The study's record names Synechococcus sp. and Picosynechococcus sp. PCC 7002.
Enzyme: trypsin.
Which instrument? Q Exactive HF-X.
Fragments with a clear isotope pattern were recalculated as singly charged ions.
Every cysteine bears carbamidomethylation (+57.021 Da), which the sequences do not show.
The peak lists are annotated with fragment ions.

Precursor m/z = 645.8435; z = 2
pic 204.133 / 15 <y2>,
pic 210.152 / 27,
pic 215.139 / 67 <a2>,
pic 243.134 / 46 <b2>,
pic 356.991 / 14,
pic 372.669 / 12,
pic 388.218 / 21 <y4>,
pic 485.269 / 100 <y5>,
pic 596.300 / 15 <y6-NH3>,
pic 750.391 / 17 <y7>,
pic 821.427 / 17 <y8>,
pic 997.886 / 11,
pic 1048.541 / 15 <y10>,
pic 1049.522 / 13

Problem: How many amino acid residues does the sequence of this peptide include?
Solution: The peptide has 12 residues.

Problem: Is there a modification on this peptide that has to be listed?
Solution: Nope.

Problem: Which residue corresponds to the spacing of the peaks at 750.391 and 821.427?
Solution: Spacing 71.036 -> alanine (A), residue mass 71.037.

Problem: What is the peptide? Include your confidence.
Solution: EILNAHQPPSGK
Est. probability: 0.99
Other contenders: none